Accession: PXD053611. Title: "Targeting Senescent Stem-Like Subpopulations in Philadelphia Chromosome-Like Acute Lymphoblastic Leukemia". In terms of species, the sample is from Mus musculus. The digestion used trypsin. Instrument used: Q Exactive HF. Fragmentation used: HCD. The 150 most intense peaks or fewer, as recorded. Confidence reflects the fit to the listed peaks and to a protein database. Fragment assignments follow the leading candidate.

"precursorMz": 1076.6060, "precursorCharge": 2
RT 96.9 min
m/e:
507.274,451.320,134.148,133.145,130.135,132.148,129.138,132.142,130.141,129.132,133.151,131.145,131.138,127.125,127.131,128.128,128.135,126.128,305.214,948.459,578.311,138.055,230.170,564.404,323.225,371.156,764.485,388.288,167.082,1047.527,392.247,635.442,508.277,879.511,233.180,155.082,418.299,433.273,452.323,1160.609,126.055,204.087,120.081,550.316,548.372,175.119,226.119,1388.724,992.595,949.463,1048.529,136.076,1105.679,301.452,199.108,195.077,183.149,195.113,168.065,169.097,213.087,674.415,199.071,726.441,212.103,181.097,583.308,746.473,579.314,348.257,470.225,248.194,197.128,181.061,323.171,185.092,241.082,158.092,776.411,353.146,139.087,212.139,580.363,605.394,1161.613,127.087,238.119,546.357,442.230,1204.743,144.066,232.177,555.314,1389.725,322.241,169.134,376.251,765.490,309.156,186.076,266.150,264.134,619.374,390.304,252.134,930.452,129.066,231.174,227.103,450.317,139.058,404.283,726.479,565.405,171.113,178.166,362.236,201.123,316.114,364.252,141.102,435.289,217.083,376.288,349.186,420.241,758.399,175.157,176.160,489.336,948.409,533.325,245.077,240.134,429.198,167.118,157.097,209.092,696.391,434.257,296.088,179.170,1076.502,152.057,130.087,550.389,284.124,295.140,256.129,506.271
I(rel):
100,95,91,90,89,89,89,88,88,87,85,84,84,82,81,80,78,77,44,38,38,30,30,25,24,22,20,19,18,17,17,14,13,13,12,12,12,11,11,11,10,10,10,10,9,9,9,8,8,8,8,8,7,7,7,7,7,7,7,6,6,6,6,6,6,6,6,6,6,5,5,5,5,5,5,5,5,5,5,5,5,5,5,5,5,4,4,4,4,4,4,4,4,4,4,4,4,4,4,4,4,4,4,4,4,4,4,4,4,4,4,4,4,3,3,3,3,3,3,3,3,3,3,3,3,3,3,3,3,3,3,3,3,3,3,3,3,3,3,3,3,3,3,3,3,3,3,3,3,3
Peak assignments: 451.320 [y1+] | 564.404 [y2+] | 635.442 [y3+] | 764.485 [y4+] | 879.511 [y5+] | 992.595 [y6+] | 1105.679 [y7+] | 1204.743 [y8+] | 392.247 [b1+] | 507.274 [b2+] | 578.311 [b3+] | 776.411 [b5+] | 948.459 [b7+] | 1047.527 [b8+] | 1160.609 [b9+] | 1388.724 [b11+] | 746.473 [y4-H2O+] | 758.399 [b5-H2O+] | 930.452 [b7-H2O+] | 364.252 [a1+] | 550.316 [a3+] | 141.102 [int. AP-CO] | 169.097 [int. AP] | 171.113 [int. PT-CO] | 181.097 [int. PT-H2O] | 199.108 [int. PT] | 217.083 [int. DE-CO] | 238.119 [int. PTG-H2O] | 245.077 [int. DE] | 256.129 [int. PTG] | 284.124 [int. DAP] | 316.114 [int. DEA] | 371.156 [int. PTGD] | 429.198 [int. LDEA] | 470.225 [int. PTGDV] | 583.308 [int. PTGDVL] | 305.214 [cleaved tag] | 126.128 [tag reporter] | 127.125 [tag reporter] | 127.131 [tag reporter] | 128.128 [tag reporter] | 128.135 [tag reporter] | 129.132 [tag reporter] | 129.138 [tag reporter] | 130.135 [tag reporter] | 130.141 [tag reporter] | 131.138 [tag reporter] | 131.145 [tag reporter] | 132.142 [tag reporter] | 132.148 [tag reporter] | 133.145 [tag reporter] | 133.151 [tag reporter] | 134.148 [tag reporter] | 452.323 [y1+ isotope] | 508.277 [b2+ isotope] | 565.405 [y2+ isotope] | 579.314 [b3+ isotope] | 765.490 [y4+ isotope] | 949.463 [b7+ isotope] | 1048.529 [b8+ isotope] | 1161.613 [b9+ isotope] | 1389.725 [b11+ isotope]
Plausible peptides: {"(tmtpro)-SDAPTGDVLLDEALK(tmtpro)": "high"}
Modified residues: a TMTpro tag on the N-terminus and a TMTpro tag on K15; Monoisotopic mass: 2151.1920 Da; Error: +2.5 ppm; Intensity explained: 79%; Backbone bonds with an ion: 12 of 14; Protein match: Golgi phosphoprotein 3 (Golph3, Q9CRA5); Position in protein: 124-138; Precursor neutral mass: 2151.197 Da